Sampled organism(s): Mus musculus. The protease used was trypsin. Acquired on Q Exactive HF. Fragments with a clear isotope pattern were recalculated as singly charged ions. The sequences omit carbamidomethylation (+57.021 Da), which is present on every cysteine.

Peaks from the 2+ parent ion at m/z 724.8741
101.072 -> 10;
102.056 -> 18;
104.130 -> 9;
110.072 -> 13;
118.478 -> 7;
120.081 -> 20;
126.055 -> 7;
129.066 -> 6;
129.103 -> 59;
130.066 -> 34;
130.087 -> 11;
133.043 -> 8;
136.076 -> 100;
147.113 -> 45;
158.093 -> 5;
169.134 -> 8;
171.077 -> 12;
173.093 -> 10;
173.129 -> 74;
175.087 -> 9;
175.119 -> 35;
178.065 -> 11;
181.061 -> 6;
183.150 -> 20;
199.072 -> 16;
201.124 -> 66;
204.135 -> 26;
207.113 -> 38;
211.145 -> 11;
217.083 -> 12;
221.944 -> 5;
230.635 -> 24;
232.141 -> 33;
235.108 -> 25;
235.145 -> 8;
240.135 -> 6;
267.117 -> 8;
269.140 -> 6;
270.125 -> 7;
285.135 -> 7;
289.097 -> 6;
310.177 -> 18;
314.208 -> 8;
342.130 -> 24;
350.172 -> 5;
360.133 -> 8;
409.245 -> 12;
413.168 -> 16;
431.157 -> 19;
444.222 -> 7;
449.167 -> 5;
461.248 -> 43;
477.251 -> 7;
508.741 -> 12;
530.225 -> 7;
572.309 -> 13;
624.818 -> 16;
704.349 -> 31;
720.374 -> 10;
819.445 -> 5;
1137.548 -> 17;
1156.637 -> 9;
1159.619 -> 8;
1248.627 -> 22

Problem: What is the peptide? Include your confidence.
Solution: SILSDNVKDCIGK (prob. 99%)

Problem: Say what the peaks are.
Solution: y1-H2O+ 129.103; y1-NH3+ 130.087; immonium C(cam) 133.043; y1+ 147.113; a2+ 173.129; b2+ 201.124; y2+ 204.135; b3+ 314.208; y4+ 477.251; y11++ 624.818; y6+ 720.374; y7+ 819.445; y11+ 1248.627

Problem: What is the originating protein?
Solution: Round spermatid basic protein 1-like (Rsbn1l, D3Z0K6), residues 272 to 284.